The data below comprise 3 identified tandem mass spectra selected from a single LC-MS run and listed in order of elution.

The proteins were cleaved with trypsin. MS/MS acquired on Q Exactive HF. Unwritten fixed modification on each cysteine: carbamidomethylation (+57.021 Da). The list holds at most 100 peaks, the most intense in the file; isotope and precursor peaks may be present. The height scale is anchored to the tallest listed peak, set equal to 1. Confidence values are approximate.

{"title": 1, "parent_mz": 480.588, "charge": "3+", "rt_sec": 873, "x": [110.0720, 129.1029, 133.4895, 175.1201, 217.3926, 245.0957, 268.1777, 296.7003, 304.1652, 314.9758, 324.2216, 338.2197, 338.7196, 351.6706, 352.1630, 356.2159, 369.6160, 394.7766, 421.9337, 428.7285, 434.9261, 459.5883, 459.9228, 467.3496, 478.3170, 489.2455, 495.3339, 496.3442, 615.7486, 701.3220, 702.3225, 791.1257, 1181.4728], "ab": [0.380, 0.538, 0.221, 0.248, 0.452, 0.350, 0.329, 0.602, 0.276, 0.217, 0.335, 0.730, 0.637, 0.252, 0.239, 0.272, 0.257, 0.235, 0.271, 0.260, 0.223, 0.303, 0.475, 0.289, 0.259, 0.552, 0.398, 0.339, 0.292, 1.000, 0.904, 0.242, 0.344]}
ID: KRPLPM(ox)PDANER (99%)
Order not fixed by the main ion series: K1-L4, P7-D8, A9-N10
Explained peaks:
y6 701.3220
y6 iso1 702.3225
b5^2 296.7003
y4 489.2455
b4 495.3339
b2-NH3 268.1777
a4 467.3496
y2 304.1652
b4-NH3 478.3170
y1 175.1201

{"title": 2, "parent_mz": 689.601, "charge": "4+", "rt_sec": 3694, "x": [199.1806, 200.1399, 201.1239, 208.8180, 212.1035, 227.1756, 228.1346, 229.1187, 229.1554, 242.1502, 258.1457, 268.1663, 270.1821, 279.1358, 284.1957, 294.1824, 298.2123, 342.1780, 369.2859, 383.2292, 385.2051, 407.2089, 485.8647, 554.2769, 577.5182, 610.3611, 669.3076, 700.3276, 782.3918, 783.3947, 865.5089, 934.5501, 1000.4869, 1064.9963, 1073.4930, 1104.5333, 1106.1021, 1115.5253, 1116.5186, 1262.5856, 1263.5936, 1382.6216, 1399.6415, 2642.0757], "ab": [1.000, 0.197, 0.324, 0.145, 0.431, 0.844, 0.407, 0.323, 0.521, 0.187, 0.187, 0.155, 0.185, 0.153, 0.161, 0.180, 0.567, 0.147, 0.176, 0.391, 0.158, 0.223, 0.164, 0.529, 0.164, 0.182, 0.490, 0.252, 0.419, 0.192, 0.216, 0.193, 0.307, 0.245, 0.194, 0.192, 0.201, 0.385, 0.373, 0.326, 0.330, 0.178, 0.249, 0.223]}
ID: ILAVVDPNNTGYVHFDAFLDFMTR (90%)
Order not fixed by the main ion series: V4-V13, A17-F18, M22-R24
Explained peaks:
a2 199.1806
b2 227.1756
b3 298.2123
y4 554.2769
y5 669.3076
PN internal 212.1035
y6 782.3918
y9 1115.5253
y10 iso1 1263.5936
y10 1262.5856
LD-CO internal 201.1239
LD internal 229.1187
y8 1000.4869
y11^2 700.3276
y11 1399.6415
y3 407.2089
y6 iso1 783.3947
AVV internal 270.1821
y11-NH3 1382.6216
LAV internal 284.1957

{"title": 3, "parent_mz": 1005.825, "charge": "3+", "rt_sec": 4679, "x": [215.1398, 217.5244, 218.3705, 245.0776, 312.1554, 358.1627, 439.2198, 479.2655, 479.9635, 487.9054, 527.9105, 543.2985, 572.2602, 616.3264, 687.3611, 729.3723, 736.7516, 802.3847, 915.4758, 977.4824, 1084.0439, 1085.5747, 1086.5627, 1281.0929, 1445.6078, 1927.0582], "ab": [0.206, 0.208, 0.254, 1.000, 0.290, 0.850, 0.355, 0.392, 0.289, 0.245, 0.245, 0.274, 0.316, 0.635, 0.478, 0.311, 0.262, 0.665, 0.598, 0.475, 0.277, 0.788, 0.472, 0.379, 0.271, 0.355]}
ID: EDLVDMFIVHTMEEIQGLIDAHGQFK (90%)
Order not fixed by the main ion series: E1-D2, V4-D5, M6-V9, H10-Q16, G17-L18, G23-K26
Explained peaks:
b2 245.0776
b3 358.1627
y10 1085.5747
y7 802.3847
y5 616.3264
y8 915.4758
y6 687.3611
y17^2 977.4824
y4 479.2655
b4-H2O 439.2198
b5 572.2602
y10^2 543.2985